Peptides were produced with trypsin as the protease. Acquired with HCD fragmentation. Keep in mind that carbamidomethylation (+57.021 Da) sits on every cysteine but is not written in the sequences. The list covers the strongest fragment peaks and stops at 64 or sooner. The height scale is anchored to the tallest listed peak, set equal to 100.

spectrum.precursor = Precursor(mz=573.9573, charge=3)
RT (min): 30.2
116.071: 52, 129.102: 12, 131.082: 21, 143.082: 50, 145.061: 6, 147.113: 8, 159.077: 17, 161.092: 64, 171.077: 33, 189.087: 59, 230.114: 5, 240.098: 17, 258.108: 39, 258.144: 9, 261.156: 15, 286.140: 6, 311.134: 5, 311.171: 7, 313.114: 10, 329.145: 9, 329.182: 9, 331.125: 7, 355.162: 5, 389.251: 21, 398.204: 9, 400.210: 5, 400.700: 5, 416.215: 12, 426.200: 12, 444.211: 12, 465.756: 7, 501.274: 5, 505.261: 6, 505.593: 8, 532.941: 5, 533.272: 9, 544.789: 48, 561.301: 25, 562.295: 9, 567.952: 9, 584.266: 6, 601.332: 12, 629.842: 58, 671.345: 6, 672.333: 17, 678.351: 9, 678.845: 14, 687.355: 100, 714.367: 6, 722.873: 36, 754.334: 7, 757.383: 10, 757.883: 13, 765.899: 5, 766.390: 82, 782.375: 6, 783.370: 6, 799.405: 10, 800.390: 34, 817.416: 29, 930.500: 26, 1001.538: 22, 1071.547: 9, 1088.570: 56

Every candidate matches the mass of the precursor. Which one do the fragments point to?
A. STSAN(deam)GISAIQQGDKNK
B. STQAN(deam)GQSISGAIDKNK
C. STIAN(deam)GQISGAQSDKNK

Result: A, STSAN(deam)GISAIQQGDKNK. Matched b and y ion counts: 18 for A, 6 for B and 6 for C.

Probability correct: 99%
Explained peaks: {"y1-H2O": 129.10, "y2²⁺": 131.08, "y1": 147.11, "internal SA": 159.08, "a2": 161.09, "b2-H2O": 171.08, "b2": 189.09, "b3-H2O": 258.11, "internal GIS": 258.14, "y2": 261.16, "internal N(deam)GI": 286.14, "b4-H2O": 329.15, "internal GISA": 329.18, "internal SAN(deam)G": 331.13, "y3": 389.25, "y7-H2O²⁺": 400.21, "y7-NH3²⁺": 400.70, "y8²⁺": 465.76, "y9²⁺": 501.27, "y10²⁺": 544.79, "y5": 561.30, "prec-H2O³⁺": 567.95, "y11²⁺": 601.33, "y12²⁺": 629.84, "y6-H2O": 671.35, "y6-NH3": 672.33, "y13-H2O²⁺": 678.35, "y13-NH3²⁺": 678.85, "y13²⁺": 687.36, "y14-NH3²⁺": 714.37, "y14²⁺": 722.87, "y15-H2O²⁺": 757.38, "y15-NH3²⁺": 757.88, "y15²⁺": 766.39, "y7-H2O": 799.41, "y7-NH3": 800.39, "y7": 817.42, "y8": 930.50, "y9": 1001.54, "y10-NH3": 1071.55, "y10": 1088.57}